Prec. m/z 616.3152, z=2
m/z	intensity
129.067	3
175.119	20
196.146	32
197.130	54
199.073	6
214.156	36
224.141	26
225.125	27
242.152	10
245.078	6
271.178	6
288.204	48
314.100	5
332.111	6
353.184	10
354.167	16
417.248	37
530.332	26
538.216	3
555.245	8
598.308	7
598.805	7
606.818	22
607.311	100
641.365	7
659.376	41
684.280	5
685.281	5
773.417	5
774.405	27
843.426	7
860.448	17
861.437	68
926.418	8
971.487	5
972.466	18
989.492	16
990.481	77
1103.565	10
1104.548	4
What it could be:
1) QLESN(+0.98)EIEIR, probability 99%
Modifications: deamidation on N5
Chemical formula: C51H86N14O21
Precursor error: +5.4 ppm
Bond coverage: 9 of 9
Fragment assignments:
129.067	3	unknown
175.119	20	y1
196.146	32	unknown
197.130	54	unknown
199.073	6	unknown
214.156	36	a2
224.141	26	b2-H2O
225.125	27	b2-NH3
242.152	10	b2
245.078	6	internal-N(+0.98)E
271.178	6	y2-NH3
288.204	48	y2
314.100	5	internal-ESN(+0.98)-H2O
332.111	6	internal-ESN(+0.98)
353.184	10	b3-H2O
354.167	16	b3-NH3
417.248	37	y3
530.332	26	y4
538.216	3	unknown
555.245	8	b5-H2O
598.308	7	unknown
598.805	7	unknown
606.818	22	unknown
607.311	100	precursor-H2O^2+
641.365	7	y5-H2O
659.376	41	y5
684.280	5	unknown
685.281	5	unknown
773.417	5	unknown
774.405	27	y6
843.426	7	y7-H2O
860.448	17	unknown
861.437	68	y7
926.418	8	b8-H2O
971.487	5	unknown
972.466	18	y8-H2O
989.492	16	unknown
990.481	77	y8
1103.565	10	y9
1104.548	4	unknown

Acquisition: This sample is of Homo sapiens origin. Protease: trypsin. The spectra were recorded with HCD fragmentation.